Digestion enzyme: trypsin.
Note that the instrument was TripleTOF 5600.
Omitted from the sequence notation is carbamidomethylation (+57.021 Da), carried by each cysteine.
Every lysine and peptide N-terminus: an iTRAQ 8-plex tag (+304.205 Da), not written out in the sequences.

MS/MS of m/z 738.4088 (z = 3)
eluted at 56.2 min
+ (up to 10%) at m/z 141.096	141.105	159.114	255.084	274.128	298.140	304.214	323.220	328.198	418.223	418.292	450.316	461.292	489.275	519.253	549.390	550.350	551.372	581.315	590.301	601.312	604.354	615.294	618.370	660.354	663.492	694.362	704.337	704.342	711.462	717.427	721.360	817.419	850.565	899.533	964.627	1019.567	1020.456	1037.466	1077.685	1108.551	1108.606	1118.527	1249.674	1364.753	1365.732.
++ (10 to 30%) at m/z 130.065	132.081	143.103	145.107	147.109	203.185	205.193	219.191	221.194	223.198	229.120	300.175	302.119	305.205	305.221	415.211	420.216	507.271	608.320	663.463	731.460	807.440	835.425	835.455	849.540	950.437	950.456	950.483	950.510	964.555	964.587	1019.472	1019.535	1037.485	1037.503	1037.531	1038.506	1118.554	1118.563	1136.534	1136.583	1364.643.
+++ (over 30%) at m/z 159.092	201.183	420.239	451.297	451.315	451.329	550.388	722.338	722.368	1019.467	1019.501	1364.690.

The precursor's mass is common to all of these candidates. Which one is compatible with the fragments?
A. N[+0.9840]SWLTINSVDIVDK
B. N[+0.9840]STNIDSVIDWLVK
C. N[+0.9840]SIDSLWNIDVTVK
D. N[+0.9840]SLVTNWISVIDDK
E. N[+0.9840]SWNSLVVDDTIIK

N[+0.9840]STNIDSVIDWLVK (B). Tally of matched b and y ions: 3 for A, 15 for B, 4 for C, 3 for D and 3 for E.

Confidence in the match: 0.99
Identified fragments: 451.32 y1; 550.39 y2; 663.46 y3; 849.54 y4; 964.59 y5; 420.24 b1; 507.27 b2; 608.32 b3; 722.37 b4; 835.46 b5; 950.48 b6; 1037.50 b7; 1136.58 b8; 1249.67 b9; 1364.69 b10; 590.30 b3-H2O; 704.34 b4-H2O; 1019.50 b7-H2O; 1118.56 b8-H2O; 159.09 imm(W)